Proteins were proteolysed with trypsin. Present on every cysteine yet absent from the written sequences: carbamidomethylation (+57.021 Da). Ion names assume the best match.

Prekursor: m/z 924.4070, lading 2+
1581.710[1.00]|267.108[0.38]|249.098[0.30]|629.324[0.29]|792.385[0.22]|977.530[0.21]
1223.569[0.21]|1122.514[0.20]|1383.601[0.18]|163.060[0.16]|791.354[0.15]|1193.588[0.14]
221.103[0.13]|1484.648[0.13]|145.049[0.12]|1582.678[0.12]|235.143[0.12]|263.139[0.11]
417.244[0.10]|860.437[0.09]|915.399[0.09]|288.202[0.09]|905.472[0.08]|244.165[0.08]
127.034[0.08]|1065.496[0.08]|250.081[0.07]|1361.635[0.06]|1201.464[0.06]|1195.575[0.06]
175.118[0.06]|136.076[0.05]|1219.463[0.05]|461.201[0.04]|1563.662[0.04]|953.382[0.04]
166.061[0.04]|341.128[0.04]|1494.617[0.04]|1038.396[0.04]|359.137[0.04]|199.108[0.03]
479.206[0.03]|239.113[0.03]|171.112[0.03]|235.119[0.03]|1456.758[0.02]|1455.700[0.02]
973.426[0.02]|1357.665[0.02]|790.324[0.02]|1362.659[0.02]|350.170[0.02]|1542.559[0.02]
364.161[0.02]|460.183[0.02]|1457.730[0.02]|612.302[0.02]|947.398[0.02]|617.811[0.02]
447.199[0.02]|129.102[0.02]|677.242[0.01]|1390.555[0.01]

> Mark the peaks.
[(175.118, "y1"), (288.202, "y2"), (417.244, "y3"), (629.324, "y5"), (792.385, "y6"), (905.472, "y7"), (1065.496, "y8"), (1122.514, "y9"), (1223.569, "y10"), (1383.601, "y11"), (1484.648, "y12"), (1581.710, "y13"), (791.354, "y13++"), (267.108, "b2"), (364.161, "b3"), (249.098, "b2-H2O"), (447.199, "b4-H2O"), (1201.464, "b10-H2O"), (239.113, "a2"), (915.399, "p-H2O++"), (171.112, "int. PT-CO"), (199.108, "int. PT"), (235.119, "int. HP"), (341.128, "int. PTC-H2O"), (359.137, "int. PTC"), (460.183, "int. PTCT"), (136.076, "Y immonium")]

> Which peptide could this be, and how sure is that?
{"EHPTCTGCIYPDEIR": "very high"}

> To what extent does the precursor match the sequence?
The calculated m/z comes out at 924.4062, for an error of +0.9 ppm.

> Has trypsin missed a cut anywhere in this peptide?
No site was missed.

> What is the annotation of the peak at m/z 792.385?
The identity of the m/z 792.385 peak is y6: the last 6 residues (YPDEIR), charge 1+.

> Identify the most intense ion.
The signal at m/z 1581.710 corresponds to y13, namely the last 13 residues (PTCTGCIYPDEIR), charge 1+.